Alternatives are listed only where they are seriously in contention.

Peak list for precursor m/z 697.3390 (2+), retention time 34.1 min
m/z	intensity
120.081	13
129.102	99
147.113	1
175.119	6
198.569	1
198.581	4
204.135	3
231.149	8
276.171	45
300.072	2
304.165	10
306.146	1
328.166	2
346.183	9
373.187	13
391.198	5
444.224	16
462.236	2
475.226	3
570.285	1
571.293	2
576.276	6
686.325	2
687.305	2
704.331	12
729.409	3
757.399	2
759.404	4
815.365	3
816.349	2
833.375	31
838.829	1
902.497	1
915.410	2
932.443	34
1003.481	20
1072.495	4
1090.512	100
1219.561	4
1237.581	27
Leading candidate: (+57.02)-VFSAVEQTEGNR [more likely than not]
Precursor neutral mass: 1392.663 Da
Annotation: 120.081 is imm F, 129.102 is a1, 175.119 is y1, 276.171 is a2, 304.165 is b2, 306.146 is internal FSA, 346.183 is y3, 373.187 is b3-H2O, 391.198 is b3, 444.224 is b4-H2O, 462.236 is b4, 475.226 is y4, 576.276 is y5, 686.325 is y6-H2O, 687.305 is y6-NH3, 704.331 is y6, 815.365 is y7-H2O, 816.349 is y7-NH3, 833.375 is y7, 915.410 is y8-NH3, 932.443 is y8, 1003.481 is y9, 1072.495 is y10-H2O, 1090.512 is y10, 1219.561 is b11, 1237.581 is y11

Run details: Species of origin: Schistosoma mansoni. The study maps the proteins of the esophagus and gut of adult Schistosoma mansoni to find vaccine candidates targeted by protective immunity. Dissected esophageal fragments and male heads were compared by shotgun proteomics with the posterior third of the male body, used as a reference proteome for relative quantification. Sample conditions: material: esophageal fragment; time: adult, 45 days after mouse infection. Enzyme: trypsin.